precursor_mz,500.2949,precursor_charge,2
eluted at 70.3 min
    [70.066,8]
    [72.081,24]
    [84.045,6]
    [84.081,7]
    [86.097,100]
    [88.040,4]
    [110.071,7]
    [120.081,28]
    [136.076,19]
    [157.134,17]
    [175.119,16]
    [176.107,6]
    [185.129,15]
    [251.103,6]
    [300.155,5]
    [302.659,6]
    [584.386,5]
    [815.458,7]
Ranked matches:
- LADAIELVR - 90%
Modifications: none
Elemental formula: C44H78N12O14
Precursor mass error: -0.8 ppm
Intensity explained: 68%
Interpreted peaks:
    [70.066,8] ?
    [72.081,24] imm(V)
    [84.045,6] imm(E-H2O)
    [84.081,7] ?
    [86.097,100] imm(L/I)
    [88.040,4] imm(D)
    [110.071,7] ?
    [120.081,28] ?
    [136.076,19] ?
    [157.134,17] a2+
    [175.119,16] y1+
    [176.107,6] ?
    [185.129,15] b2+
    [251.103,6] ?
    [300.155,5] b3+
    [302.659,6] ?
    [584.386,5] ?
    [815.458,7] y7+

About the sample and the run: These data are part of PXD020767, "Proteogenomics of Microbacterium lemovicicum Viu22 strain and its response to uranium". Source species: Microbacterium sp. LEw-1055. Sample conditions: strain: Viu22. The proteins had been digested by trypsin. The spectra were recorded on Q Exactive HF.